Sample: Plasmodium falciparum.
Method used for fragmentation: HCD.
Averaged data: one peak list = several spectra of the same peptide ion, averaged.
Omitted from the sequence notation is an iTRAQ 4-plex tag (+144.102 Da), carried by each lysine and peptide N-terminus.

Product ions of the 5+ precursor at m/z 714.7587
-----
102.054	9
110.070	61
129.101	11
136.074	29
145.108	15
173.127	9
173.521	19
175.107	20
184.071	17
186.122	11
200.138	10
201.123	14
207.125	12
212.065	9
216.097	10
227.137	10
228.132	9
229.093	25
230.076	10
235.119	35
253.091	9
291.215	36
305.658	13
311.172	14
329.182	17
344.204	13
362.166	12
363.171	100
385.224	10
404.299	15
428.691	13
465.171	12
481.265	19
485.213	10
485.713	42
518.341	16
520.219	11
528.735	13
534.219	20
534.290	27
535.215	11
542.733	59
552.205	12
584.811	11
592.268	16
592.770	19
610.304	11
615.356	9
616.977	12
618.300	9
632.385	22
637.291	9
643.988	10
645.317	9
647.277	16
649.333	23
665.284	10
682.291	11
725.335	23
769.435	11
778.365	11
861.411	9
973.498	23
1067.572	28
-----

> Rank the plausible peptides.
AQHEDMNNVQSIIPHDDSIITPSNHNNLK (confidence 99%)

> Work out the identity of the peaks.
363.171: b5++ | 110.070: immonium H | 542.733: b8++ | 485.713: b7++ | 291.215: y1+ | 235.119: int. PH | 1067.572: y8+ | 534.290: y8++ | 229.093: int. NN | 649.333: y16+++ | 725.335: b5+ | 973.498: y16++ | 632.385: y4+ | 534.219: b8-NH3++ | 481.265: b3+ | 592.770: b9++ 13C | 329.182: int. QSI | 518.341: y3+ | 592.268: b9++ | 404.299: y2+ | 145.108: tag ion | 311.172: int. QSI-H2O | 201.123: int. SI | 344.204: b2+ | 305.658: b4++ | 428.691: b6++ | 207.125: int. PH-CO | 552.205: int. PHDDS | 465.171: int. PHDD | 616.977: y15+++ | 610.304: b4+ | 584.811: y9++ | 665.284: int. PHDDSI | 216.097: int. QS | 385.224: y5++ | 200.138: int. VQ-CO | 173.127: int. SI-CO | 228.132: int. VQ | 615.356: y4-NH3+ | 253.091: int. HD | 102.054: immonium E

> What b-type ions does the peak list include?
b2, b3, b4, b5, b6, b7, b8 and b9.